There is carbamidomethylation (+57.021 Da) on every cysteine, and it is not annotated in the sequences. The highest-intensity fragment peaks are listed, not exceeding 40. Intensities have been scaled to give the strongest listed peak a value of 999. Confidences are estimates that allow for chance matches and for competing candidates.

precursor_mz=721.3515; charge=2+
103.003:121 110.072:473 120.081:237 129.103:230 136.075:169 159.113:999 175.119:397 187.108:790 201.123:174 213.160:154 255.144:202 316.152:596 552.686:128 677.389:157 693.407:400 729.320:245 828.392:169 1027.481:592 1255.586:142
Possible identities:
1) SVEVAQVYDFER (0.99)
Molecular formula: C64H96N16O22
Theoretical neutral mass: 1440.6885 Da
Mass error: -0.0 ppm
Share of listed intensity explained: 68%
Bond coverage: 6 of 11
Matched peaks: 120.081 [imm F] | 136.075 [imm Y] | 159.113 [a2] | 175.119 [y1] | 187.108 [b2] | 316.152 [b3] | 729.320 [y5] | 828.392 [y6] | 1027.481 [y8] | 1255.586 [y10]

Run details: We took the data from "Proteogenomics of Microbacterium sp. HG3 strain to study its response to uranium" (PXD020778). The sample derives from Microbacterium sp. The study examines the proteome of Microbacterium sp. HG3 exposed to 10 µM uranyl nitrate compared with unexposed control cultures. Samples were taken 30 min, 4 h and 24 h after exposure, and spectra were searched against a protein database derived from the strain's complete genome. The sample: strain: HG3. The sample was digested using trypsin. The mass spectrometer used for acquisition was Q Exactive HF.